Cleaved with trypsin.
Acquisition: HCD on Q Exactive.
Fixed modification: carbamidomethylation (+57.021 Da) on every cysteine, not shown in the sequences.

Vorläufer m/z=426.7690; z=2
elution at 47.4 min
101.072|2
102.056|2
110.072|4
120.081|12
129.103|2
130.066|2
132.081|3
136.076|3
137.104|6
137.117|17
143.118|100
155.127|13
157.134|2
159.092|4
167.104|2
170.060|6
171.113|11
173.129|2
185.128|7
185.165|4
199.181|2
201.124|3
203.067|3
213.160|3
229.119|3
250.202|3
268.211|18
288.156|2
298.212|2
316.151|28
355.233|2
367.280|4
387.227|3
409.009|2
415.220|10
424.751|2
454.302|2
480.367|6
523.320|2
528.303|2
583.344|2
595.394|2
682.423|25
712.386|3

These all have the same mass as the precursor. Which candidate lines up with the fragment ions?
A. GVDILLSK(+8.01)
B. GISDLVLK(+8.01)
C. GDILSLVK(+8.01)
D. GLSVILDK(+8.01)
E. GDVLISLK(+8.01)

Result: B, GISDLVLK(+8.01). Matched b and y ions stand at 1 for A, 7 for B, 2 for C, 4 for D and 2 for E.

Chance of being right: 99%
What each peak is: 137.12 [y1-18], 143.12 [a2], 155.13 [y1], 171.11 [b2], 173.13 [internal-IS-28], 185.17 [internal-LV-28], 201.12 [internal-IS], 203.07 [internal-SD], 213.16 [internal-LV], 229.12 [internal-DL], 250.20 [y2-18], 268.21 [y2], 316.15 [internal-ISD], 367.28 [y3], 415.22 [internal-SDLV], 480.37 [y4], 595.39 [y5], 682.42 [y6]